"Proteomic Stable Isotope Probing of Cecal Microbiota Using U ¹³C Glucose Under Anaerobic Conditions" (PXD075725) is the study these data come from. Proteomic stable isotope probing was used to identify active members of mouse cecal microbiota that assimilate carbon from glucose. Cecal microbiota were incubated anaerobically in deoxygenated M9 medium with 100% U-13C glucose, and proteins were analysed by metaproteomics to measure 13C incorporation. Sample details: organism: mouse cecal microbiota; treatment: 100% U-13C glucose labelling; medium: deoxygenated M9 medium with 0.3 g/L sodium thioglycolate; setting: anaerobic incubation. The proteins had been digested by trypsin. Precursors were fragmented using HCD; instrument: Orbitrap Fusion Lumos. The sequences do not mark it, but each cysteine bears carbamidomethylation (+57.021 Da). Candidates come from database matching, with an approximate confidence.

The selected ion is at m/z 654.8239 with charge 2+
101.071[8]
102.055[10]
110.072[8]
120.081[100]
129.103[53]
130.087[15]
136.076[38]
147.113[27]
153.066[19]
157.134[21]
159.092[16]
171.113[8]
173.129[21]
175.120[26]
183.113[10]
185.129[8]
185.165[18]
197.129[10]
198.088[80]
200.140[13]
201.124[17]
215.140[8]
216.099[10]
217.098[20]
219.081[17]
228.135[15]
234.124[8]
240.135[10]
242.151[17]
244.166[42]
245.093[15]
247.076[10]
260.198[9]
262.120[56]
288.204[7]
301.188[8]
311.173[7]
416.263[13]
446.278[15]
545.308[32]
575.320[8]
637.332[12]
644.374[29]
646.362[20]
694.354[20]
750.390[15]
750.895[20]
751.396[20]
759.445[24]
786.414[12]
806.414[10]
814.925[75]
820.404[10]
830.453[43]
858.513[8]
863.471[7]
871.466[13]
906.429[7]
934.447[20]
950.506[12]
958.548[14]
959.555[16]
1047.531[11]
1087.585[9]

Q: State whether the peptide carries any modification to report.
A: The answer is no.

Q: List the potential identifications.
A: FNINNMEWIK - very high

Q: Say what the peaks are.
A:
102.055 immonium E
120.081 immonium F
129.103 y1-H2O
130.087 y1-NH3
147.113 y1
159.092 immonium W
234.124 a2
245.093 b2-NH3
260.198 y2
262.120 b2
446.278 y3
575.320 y4
820.404 y6
934.447 y7
1047.531 y8

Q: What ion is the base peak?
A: At m/z 120.081: immonium F, corresponding to the immonium ion of phenylalanine.

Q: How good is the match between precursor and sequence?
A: 0.0 ppm, based on a calculated m/z of 654.8239.

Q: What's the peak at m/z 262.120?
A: The peak at m/z 262.120 is assigned to b2, which represents the first 2 residues (FN), charge 1+.